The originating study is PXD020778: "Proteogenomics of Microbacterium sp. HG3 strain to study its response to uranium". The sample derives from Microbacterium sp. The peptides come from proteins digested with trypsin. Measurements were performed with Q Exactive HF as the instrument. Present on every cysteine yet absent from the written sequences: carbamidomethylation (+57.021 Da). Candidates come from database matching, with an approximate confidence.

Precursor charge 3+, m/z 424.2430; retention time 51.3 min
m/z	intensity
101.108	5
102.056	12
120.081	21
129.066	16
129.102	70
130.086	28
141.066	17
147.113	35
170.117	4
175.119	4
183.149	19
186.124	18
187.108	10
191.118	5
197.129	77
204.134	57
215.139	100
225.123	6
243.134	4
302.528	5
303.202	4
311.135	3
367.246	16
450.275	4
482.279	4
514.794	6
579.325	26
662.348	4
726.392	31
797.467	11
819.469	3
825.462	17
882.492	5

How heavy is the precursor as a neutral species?
1269.707 Da; that is (m/z − 1.00728) times 3.

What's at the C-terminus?
It is lysine (K).

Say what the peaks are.
  147.113 y_1 +K
  204.134 y_2 +G
  303.202 y_3 +V
  450.275 y_4 +F
  662.348 y_6 +PD
  514.794 y_9^2+ +PIR
  243.134 b_2 +EL
  129.102 y_1-H2O
  130.086 y_1-NH3
  186.124 y_2-H2O
  187.108 y_2-NH3
  225.123 b_2-H2O
  102.056 a_1
  215.139 a_2
  367.246 internal-PIR
  579.325 internal-PIRPD
  726.392 internal-PIRPDF
  101.108 Imm-K
  120.081 Imm-F

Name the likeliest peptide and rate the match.
ELPIRPDFVGK [0.99]